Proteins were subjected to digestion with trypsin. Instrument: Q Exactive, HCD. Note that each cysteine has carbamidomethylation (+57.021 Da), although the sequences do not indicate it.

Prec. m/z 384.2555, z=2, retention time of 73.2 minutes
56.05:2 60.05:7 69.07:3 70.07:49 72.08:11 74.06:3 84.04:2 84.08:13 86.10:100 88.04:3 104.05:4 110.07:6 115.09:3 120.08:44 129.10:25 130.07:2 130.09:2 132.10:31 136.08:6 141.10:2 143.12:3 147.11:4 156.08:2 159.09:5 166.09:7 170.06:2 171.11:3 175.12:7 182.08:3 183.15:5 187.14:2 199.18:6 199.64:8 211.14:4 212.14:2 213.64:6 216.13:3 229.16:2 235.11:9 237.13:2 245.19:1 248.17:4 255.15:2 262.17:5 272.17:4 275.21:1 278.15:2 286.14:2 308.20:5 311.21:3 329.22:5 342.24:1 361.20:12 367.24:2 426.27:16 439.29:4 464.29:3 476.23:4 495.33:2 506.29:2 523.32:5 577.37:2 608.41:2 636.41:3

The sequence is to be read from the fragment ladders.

The precursor m/z of 384.2555 at charge 2+ translates to a neutral mass of 766.496 Da.

In the y series, reading runs from the C-terminus and begins at water plus a proton (19.018):
y1 132.10: +113.08 = L/I
y2 245.19: +113.09 = L/I
y3 342.24: +97.05 = P
y4 439.29: +97.05 = P
Taking the last y ion from MH+ leaves 328.21 = a stretch of undetermined residues

The b series goes from the N-terminus, and its starting value is a proton (1.007):
b2 216.13: +215.12 = perhaps K + S (order unknown)
b3 329.22: +113.09 = L/I
b4 426.27: +97.05 = P
b5 523.32: +97.05 = P
b6 636.41: +113.09 = L/I
Spacing between the final b ion and MH+ minus water: 113.08 = L/I

Reading, N- to C-terminus: [215.12 Da]LPPLL (unresolved stretches are given as masses). L = Leu or Ile.

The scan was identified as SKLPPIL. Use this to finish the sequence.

215.12 = SK (calculated 215.127)
Peptide mass: 766.495 Da (calculated).

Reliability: fairly confident, 90%
Peaks accounted for:
132.10: y1
245.19: y2
342.24: y3
439.29: y4
216.13: b2
329.22: b3
426.27: b4
213.64: b4^2
523.32: b5
262.17: b5^2
636.41: b6
311.21: b3-H2O
506.29: b5-NH3
60.05: a1
495.33: a5
608.41: a6
183.15: internal LP-CO
211.14: internal LP
308.20: internal LPP
70.07: P immonium
84.08: K-NH3 immonium
86.10: L/I immonium